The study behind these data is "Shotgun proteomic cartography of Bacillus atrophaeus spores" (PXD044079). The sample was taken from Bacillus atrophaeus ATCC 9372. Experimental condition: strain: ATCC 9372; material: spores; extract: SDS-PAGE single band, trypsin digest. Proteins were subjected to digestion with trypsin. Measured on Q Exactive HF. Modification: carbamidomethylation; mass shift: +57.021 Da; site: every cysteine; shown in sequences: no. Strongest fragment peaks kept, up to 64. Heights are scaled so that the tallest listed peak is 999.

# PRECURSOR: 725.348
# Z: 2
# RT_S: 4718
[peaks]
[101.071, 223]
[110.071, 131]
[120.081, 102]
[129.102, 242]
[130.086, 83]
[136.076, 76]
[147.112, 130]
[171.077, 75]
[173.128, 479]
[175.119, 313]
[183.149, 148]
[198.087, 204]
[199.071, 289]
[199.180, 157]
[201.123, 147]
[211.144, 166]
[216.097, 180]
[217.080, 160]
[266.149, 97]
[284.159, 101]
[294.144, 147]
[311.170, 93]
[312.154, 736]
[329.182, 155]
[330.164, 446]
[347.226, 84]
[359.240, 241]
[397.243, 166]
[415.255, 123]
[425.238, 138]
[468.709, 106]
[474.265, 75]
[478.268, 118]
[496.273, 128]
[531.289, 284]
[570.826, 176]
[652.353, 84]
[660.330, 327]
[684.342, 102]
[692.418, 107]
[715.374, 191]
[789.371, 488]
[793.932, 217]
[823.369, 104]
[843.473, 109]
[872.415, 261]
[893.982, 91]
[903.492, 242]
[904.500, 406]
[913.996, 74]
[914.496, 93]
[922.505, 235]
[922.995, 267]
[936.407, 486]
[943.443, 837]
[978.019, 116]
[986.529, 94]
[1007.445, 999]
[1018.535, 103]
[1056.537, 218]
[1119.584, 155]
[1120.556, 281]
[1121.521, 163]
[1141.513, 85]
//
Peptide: ESLIAM(ox)EEGDALR [confident]
Molecular formula: C59H100N16O24S
Theoretical neutral mass: 1448.6817 Da
Matched intensity: 46%
Protein match: FAD dependent acyl-CoA dehydrogenase (BATR1942_14330, A0ABN3ZFG1)
Protein positions: 546-558
Organism: Bacillus atrophaeus
Stretches of unproven order: E1-S2, A11-L12
Peak identities: 1007.445 is y9 | 943.443 is y9-CH4SO | 312.154 is b3-H2O | 789.371 is y7 | 936.407 is y8 | 330.164 is b3 | 660.330 is y6 | 175.119 is y1 | 199.071 is b2-H2O | 531.289 is y5 | 872.415 is y8-CH4SO | 359.240 is y3 | 217.080 is b2 | 425.238 is b4-H2O | 496.273 is b5-H2O | 468.709 is y8(2+) | 474.265 is y4
Looks chimeric with: QSITNPNTIMSIK [z=2] - 147.112 is y1 | 216.097 is b2 | 329.182 is b3 | 347.226 is y3 | 478.268 is y4 | 903.492 is y8